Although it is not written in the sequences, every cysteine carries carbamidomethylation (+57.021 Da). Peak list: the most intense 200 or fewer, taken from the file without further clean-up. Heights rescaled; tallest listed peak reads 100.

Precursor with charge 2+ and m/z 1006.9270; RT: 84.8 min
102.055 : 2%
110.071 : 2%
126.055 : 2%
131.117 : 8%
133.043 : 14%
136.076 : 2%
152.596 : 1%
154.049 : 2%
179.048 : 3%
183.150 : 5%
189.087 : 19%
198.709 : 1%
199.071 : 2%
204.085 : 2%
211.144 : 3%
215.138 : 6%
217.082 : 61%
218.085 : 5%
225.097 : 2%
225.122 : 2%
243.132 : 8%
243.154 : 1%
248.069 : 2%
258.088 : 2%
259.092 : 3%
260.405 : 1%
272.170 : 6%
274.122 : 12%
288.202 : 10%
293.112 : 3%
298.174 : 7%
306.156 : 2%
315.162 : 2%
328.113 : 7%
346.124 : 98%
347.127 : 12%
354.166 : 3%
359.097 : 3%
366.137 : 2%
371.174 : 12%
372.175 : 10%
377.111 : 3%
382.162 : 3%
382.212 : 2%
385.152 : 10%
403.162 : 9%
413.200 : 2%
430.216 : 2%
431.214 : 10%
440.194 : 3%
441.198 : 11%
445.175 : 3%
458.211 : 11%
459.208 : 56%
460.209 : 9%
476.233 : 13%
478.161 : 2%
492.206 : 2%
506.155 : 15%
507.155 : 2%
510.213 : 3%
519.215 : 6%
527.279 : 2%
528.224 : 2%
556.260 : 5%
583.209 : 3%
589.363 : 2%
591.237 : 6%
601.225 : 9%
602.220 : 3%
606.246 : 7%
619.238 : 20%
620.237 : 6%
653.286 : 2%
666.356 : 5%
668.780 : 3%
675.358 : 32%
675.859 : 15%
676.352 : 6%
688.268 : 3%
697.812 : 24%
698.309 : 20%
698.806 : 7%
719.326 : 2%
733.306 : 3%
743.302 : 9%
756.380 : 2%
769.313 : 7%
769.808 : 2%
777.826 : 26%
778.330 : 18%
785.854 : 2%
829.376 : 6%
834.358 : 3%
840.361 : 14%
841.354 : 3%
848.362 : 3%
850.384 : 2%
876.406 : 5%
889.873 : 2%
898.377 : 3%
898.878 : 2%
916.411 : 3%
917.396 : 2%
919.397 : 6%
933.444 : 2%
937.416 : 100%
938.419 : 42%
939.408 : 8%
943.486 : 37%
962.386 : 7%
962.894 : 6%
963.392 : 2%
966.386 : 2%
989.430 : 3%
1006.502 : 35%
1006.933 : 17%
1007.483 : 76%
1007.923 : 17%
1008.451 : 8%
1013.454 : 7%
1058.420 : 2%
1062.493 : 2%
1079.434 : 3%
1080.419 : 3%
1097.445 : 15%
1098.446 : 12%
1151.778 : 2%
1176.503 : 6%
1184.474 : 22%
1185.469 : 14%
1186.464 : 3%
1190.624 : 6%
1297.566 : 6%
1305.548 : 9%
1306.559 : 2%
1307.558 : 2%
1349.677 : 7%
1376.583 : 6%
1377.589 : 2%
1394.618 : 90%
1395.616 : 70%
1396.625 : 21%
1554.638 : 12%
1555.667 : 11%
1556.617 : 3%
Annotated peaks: 382.162 [y3], 519.215 [y4], 606.246 [y5], 743.302 [y6], 840.361 [y7], 937.416 [y8], 1097.445 [y9], 1184.474 [y10], 1297.566 [y11], 1394.618 [y12], 697.812 [y12^2+], 1554.638 [y13], 777.826 [y13^2+], 834.358 [y14^2+], 217.082 [b2], 346.124 [b3], 459.208 [b4], 619.238 [b5], 829.376 [b7], 916.411 [b8], 962.386 [b16^2+], 919.397 [y8-18], 1079.434 [y9-18], 1376.583 [y12-18], 889.873 [y15-18^2+], 199.071 [b2-18], 328.113 [b3-18], 441.198 [b4-18], 601.225 [b5-18], 1058.420 [b9-18], 189.087 [a2], 431.214 [a4], 183.150 [int PL-28], 211.144 [int PL], 215.138 [int EL-28], 225.097 [int HS], 225.122 [int EL-18], 243.132 [int EL], 248.069 [int SC], 258.088 [int CP], 259.092 [int EE], 274.122 [int LC], 293.112 [int YE], 298.174 [int PLS], 354.166 [int EEL-18], 371.174 [int LCP], 372.175 [int EEL], 385.152 [int ELC-18], 403.162 [int ELC], 492.206 [int CPPH], 556.260 [int PPHSH], 719.326 [int PPHSHY], 102.055 [imm E], 110.071 [imm H], 133.043 [imm C(cam)], 136.076 [imm Y], 218.085 [b2 iso1], 347.127 [b3 iso1], 460.209 [b4 iso1], 620.237 [b5 iso1], 698.309 [y12^2+ iso1], 698.806 [y12^2+ iso2], 778.330 [y13^2+ iso1], 938.419 [y8 iso1], 962.894 [b16^2+ iso1], 963.392 [b16^2+ iso2], 1098.446 [y9 iso1], 1185.469 [y10 iso1], 1186.464 [y10 iso2], 1377.589 [y12-18 iso1], 1395.616 [y12 iso1], 1396.625 [y12 iso2]
Assignment: SEELCPLSCPPHSHYEA, probability 0.99
Modified residues: only the fixed ones | Elemental formula: C85H125N23O30S2 | Precursor mass error: -0.5 ppm | Explained intensity: 68% | Bond coverage: 14 of 16 | From protein: IgGFc-binding protein (FCGBP, Q9Y6R7) | Protein positions: 1128-1144 | Species: Homo sapiens | Observed mass: 2011.839 Da | Residues the ladder does not order: S1-E2, Y15-E16

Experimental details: Species of origin: Homo sapiens. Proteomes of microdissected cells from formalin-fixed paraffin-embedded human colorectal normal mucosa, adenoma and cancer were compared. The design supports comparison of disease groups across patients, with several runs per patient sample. Conditions of this sample: material: colorectal tissue, microdissected cells (FFPE); clinical group: adenoma. Acquired with HCD fragmentation.